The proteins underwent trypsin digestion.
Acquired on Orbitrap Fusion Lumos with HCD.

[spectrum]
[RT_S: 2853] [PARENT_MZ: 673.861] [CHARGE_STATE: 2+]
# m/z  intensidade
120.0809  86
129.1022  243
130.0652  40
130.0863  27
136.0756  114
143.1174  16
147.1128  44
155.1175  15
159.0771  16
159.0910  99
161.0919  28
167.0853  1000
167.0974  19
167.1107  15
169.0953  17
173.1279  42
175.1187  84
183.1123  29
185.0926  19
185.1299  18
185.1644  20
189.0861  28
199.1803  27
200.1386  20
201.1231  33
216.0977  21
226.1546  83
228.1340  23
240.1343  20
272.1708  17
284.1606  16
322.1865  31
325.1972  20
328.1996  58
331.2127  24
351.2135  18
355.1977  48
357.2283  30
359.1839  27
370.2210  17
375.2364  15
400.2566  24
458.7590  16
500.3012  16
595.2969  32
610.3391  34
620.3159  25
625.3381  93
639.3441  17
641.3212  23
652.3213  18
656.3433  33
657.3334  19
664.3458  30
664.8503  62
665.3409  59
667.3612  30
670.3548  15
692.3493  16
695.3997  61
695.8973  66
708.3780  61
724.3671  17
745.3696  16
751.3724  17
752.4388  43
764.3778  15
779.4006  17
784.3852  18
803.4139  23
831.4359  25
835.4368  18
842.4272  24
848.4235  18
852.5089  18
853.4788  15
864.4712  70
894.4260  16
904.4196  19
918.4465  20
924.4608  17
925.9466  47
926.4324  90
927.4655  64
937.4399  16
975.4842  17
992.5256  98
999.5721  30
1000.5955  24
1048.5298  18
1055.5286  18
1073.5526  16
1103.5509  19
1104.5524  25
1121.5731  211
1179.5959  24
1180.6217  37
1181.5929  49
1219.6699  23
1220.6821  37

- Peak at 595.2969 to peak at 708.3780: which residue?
  Here the gap is 113.0811, a match for leucine or isoleucine (L/I) with its residue mass of 113.0841.

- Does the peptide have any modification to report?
  No, none to report.

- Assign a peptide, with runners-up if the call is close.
  PKEQGVLSFWR [99%]

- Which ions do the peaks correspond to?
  {"175.1187": "y1", "595.2969": "y4", "708.3780": "y5", "864.4712": "y7", "992.5256": "y8", "1121.5731": "y9", "625.3381": "y10^2+", "226.1546": "b2", "355.1977": "b3", "639.3441": "b6", "1104.5524": "y9-NH3", "120.0809": "immonium F", "159.0910": "immonium W"}

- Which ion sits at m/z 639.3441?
  mz=639.3441; ion=b6; description=the first 6 residues (PKEQGV), charge 1+

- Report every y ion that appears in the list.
  y1, y4, y5, y7, y8, y9 and y10.

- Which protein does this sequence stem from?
  ADP/ATP translocase 2 (SLC25A5, P05141), residues 62 to 72 (not unique: other genes encoding it, 1).

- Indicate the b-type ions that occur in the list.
  b2, b3 and b6.